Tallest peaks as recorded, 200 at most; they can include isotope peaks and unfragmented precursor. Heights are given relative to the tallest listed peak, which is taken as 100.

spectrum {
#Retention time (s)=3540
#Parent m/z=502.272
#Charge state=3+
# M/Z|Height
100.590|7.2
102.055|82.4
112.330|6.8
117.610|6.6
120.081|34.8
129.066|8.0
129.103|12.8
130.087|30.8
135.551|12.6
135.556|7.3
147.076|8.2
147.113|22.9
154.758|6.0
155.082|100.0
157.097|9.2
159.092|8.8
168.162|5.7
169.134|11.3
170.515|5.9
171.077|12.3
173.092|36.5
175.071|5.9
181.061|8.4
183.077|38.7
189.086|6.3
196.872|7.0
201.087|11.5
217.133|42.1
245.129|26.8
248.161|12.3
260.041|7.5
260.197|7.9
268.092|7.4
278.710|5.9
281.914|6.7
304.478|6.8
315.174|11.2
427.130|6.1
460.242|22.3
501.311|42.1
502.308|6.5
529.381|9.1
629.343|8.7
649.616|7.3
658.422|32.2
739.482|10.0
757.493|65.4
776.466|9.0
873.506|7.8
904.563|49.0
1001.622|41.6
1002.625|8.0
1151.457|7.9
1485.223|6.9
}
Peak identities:
102.055,a1
757.493,y6
904.563,y7
217.133,int. PF-CO
1001.622,y8
183.077,b2-H2O
173.092,a2
120.081,immonium F
658.422,y5
130.087,y1-NH3
245.129,int. PF
147.113,y1
129.103,y1-H2O
201.087,b2
739.482,y6-H2O
529.381,y4
629.343,int. PFVER
147.076,int. SS-CO
1002.625,y8 isotope
260.197,y2
175.071,int. SS
ID: EAESSPFVERLLK
Probability: 99%
Not ruled out: none
Modified residues: none
Molecular formula: C67H109N17O22
Monoisotopic mass: 1503.7933 Da
Share of listed intensity explained: 59%
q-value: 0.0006
Protein: Endoplasmin (Hsp90b1, P08113)
Location: 548-560
Observed mass: 1503.794 Da

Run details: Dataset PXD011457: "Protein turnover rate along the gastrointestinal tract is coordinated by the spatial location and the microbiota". Species sampled: Mus musculus. Conditions of this sample: fraction: SAX fraction pH 3. enzyme=trypsin. The fragments were produced by HCD.